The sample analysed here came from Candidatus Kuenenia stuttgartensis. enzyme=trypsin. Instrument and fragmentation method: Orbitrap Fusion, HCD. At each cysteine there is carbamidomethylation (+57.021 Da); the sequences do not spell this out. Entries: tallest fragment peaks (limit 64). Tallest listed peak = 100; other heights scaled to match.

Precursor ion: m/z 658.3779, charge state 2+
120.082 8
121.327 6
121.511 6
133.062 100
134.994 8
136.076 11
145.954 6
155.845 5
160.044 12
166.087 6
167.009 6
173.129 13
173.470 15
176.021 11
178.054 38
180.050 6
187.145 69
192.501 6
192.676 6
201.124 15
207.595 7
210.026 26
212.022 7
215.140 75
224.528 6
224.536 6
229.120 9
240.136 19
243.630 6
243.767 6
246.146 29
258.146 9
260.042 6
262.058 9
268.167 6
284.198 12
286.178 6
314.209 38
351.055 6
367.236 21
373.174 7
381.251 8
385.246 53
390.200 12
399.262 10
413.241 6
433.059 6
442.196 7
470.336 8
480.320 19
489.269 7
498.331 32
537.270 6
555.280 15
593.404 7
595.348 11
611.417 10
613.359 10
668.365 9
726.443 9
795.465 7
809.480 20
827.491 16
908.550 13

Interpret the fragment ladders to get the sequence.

Taking the precursor at m/z 658.3779 with its charge of 2+, we get a neutral mass of 1314.741 Da.

y series from the C-terminal end, starting value H2O + H+ (19.018):
y1 133.062: +114.044 = N
y2 246.146: +113.084 = L/I
y4 390.200: +144.054 = a gap that could be G + S
y5 489.269: +99.069 = V
Whole peptide (MH+) minus the last y ion: 826.48 = residues not identified by this step

b series, read from the N-terminus, starting from a proton (1.007):
b2 215.140: +214.133 = a gap that could be L/I + T
b3 314.209: +99.069 = V
b4 385.246: +71.037 = A
b5 498.331: +113.085 = L/I
b6 611.417: +113.086 = L/I
b7 726.443: +115.026 = D
b8 827.491: +101.048 = T

Reading, N- to C-terminus: <gap 214.133>VALLDTV<gap 144.054>LN (unresolved stretches are given as masses). Any L could be I.

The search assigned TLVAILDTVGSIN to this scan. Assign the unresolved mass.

214.133 = TL (calculated 214.132)
144.054 = GS (calculated 144.053)
Whole peptide: calculated 1314.739 Da, measured 1314.741.

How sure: very high, 99%
Fragment matches: y1 = 133.062, TV-CO internal = 173.129, a2 = 187.145, TV internal = 201.124, b2 = 215.140, y2-NH3 = 229.120, TVG-H2O internal = 240.136, y2 = 246.146, TVG internal = 258.146, LVA internal = 284.198, b3 = 314.209, b4-H2O = 367.236, y4-NH3 = 373.174, b4 = 385.246, y4 = 390.200, AILD internal = 413.241, a5 = 470.336, b5-H2O = 480.320, y5 = 489.269, b5 = 498.331, b6-H2O = 593.404, b6 = 611.417, b7 = 726.443, b8-H2O = 809.480, b8 = 827.491, b9-H2O = 908.550